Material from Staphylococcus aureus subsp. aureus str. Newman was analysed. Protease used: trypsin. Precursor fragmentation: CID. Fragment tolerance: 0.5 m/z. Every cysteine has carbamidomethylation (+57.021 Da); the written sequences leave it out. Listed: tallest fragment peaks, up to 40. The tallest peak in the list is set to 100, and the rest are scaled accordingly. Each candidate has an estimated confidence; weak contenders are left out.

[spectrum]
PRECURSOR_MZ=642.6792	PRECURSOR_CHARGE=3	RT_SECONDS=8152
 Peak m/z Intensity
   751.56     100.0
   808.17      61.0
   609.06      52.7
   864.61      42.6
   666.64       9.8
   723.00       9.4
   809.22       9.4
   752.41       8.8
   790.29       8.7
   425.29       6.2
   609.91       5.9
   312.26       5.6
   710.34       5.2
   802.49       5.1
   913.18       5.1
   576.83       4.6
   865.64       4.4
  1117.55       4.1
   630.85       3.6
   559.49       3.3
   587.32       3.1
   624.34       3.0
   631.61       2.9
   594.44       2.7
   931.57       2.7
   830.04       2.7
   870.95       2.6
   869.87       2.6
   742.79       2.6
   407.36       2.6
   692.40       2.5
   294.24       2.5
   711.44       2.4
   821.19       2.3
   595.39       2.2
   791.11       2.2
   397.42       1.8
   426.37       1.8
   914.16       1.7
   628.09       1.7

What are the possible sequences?
TPILGLDVWEHAYYLK(+8) (0.99)

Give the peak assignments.
751.56 is y12++, 808.17 is y13++, 609.06 is y9++, 864.61 is y14++, 666.64 is y10++, 723.00 is y11++, 425.29 is b4, 312.26 is b3, 710.34 is b7, 802.49 is y6, 913.18 is y15++, 1117.55 is y8, 559.49 is y8++, 594.44 is y4, 931.57 is y7, 830.04 is b14++, 407.36 is b4-H2O, 692.40 is b7-H2O, 294.24 is b3-H2O, 711.44 is b7 M+1, 426.37 is b4 M+1

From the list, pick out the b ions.
b3, b4, b7 and b14.

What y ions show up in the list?
y4, y6, y7, y8, y9, y10, y11, y12, y13, y14 and y15.

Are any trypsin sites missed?
There are none.